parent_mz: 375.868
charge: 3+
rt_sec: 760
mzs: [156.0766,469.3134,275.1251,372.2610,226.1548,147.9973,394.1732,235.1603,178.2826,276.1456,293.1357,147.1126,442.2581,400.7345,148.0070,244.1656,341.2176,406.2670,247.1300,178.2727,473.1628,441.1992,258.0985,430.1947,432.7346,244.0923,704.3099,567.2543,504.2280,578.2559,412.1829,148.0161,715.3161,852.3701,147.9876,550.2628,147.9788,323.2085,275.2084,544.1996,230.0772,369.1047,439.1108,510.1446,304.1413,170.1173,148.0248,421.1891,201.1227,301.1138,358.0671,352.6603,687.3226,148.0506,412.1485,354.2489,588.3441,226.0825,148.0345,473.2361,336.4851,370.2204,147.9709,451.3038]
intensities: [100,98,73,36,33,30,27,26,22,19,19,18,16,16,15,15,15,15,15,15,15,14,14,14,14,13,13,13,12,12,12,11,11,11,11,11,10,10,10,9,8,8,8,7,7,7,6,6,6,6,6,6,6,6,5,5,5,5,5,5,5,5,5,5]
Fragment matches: y1 +K (147.1126) | y2 +K (275.2084) | y3 +P (372.2610) | y4 +P (469.3134) | y4^2+ (235.1603) | b2 +NE (244.0923) | b4 +ND (473.1628) | b5 +A (544.1996) | y3-H2O (354.2489) | y4-H2O (451.3038) | b2-H2O (226.0825) | internal-NDA (301.1138) | internal-PPK (323.2085)
Best candidate: NENDAIPPKK
Probability correct: 99%
Not ruled out: nothing close
Mods: none
Formula: C48H80N14O17
Calculated monoisotopic mass: 1124.5826 Da
Matched intensity: 26%
Bond coverage: 7 of 9
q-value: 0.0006
From protein: Afadin (AFDN, P55196)
Protein's organism: Homo sapiens
Neutral mass: 1124.582 Da
Residues the ladder does not order: N1-E2, N3-D4

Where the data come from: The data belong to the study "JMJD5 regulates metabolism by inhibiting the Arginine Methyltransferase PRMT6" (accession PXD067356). Species in the dataset: Homo sapiens and Mus musculus. The study asks how the dioxygenase JMJD5 acts on its targets and identifies arginine hydroxylation of ISY1, which then inhibits PRMT6. These runs analyse ISY1 in the presence of wild-type or catalytically dead JMJD5, in triplicate, presumably to detect the JMJD5-dependent hydroxylation. Sample details: genotype: JMJD5 catalytically dead mutant. Proteins were cut into peptides with trypsin. Spectra from Orbitrap Fusion Lumos, fragmentation method HCD.